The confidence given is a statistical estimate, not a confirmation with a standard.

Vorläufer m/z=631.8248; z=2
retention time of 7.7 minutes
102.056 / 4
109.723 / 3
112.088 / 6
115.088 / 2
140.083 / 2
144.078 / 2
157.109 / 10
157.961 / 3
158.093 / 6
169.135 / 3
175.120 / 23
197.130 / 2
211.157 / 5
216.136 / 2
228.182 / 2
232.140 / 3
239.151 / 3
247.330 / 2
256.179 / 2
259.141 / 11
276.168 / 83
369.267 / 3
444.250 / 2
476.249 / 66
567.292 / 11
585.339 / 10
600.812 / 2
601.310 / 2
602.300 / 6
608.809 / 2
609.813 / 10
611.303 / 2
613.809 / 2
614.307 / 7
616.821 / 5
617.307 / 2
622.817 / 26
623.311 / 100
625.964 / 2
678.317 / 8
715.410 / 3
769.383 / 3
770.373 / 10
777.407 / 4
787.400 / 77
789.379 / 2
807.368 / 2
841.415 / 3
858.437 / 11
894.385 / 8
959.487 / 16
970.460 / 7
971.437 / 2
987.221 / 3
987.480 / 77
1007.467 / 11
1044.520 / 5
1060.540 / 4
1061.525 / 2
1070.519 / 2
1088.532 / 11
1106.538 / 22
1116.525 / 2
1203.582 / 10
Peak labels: y(1) +R = 175.120, y(2) +T = 276.168, y(4) +AE = 476.249, y(8) = 894.385, y(9) +L = 1007.467, y(10) +V = 1106.538, b(2) +RV = 256.179, b(3) +L = 369.267, b(5) +SE = 585.339, b(7) +SD = 787.400, b(8) +A = 858.437, b(9) +E = 987.480, b(10) +T = 1088.532, y(1)-H2O = 157.109, y(1)-NH3 = 158.093, y(2)-NH3 = 259.141, b(2)-NH3 = 239.151, b(7)-H2O = 769.383, b(7)-NH3 = 770.373, b(8)-NH3 = 841.415, b(9)-NH3 = 970.460, b(10)-H2O = 1070.519, a(2) = 228.182, a(9) = 959.487, a(10) = 1060.540, precursor-H2O^2+ = 622.817, precursor-NH3^2+ = 623.311, imm(E) = 102.056, imm(R-NH3) = 112.088
Peptide call: RVLSESDAETR, 99%
Theoretical neutral mass: 1261.6262 Da
Cleavages seen: 8 of 10
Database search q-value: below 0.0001
Measured neutral mass: 1261.635 Da
Order taken from the database: S4-E5, S6-D7

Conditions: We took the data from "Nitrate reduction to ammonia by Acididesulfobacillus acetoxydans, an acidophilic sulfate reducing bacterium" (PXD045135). Sample organism: Acididesulfobacillus acetoxydans. Experimental condition: strain: DSM 29876; material: cells; medium: anoxic basal medium with glycerol and yeast extract; time: mid-exponential phase; treatment: sulfate as electron acceptor (20 mM sulfate). The proteins underwent trypsin digestion. The instrument was Orbitrap Exploris 480, and the fragmentation method was HCD.